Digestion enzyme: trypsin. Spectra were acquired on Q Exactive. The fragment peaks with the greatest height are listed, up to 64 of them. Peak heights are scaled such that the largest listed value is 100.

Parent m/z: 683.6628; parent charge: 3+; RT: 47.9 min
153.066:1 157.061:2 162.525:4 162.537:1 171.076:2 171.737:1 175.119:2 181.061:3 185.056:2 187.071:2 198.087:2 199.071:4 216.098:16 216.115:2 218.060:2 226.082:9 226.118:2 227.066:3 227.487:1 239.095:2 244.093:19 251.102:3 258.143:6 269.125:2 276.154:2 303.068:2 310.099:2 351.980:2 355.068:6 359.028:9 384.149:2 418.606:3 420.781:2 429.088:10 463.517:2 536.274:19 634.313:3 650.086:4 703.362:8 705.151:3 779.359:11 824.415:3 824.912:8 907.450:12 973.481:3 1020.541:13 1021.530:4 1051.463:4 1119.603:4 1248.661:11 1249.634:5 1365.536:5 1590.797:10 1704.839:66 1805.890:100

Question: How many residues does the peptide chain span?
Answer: Peptide length = 19 residues.

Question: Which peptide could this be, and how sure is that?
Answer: NETGGGEGVEVLKNEPYEK (99%)

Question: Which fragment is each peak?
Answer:
187.07,internal GE
216.10,a2
226.08,b2-H2O
227.07,b2-NH3
244.09,b2
258.14,y2-H2O
276.15,y2
384.15,b4-H2O
536.27,y4
779.36,y6
824.42,y15(2+)
907.45,y7
1020.54,y8
1119.60,y9
1248.66,y10
1590.80,y14
1704.84,y16
1805.89,y17